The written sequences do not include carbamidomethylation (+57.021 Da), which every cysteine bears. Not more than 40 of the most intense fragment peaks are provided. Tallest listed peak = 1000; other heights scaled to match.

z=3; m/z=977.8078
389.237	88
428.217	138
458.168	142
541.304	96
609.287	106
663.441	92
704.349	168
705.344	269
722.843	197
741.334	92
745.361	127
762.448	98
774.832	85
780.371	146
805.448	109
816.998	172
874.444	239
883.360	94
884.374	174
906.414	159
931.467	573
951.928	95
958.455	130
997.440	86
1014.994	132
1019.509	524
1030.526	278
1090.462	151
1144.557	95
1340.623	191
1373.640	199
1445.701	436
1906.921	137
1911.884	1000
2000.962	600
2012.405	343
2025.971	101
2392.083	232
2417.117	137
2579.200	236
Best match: GILAGEYDSLPEQAFYM[Oxidation]VGGIDEAIEK, fairly high, 90%
Precursor mass error: +4.1 ppm; Explained intensity: 40%; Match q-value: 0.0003
Marked peaks: 2000.962 b18+ | 931.467 y9+ | 1019.509 b10+ | 1030.526 y10+ | 874.444 y8+ | 1373.640 b13+ | 1340.623 y12+ | 704.349 b7+ | 906.414 b9+ | 458.168 int FYM[Oxidation] | 2025.971 y18+ | 541.304 b6+ | 389.237 y3+

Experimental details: Enzyme: trypsin. Spectra were acquired on timsTOF Pro.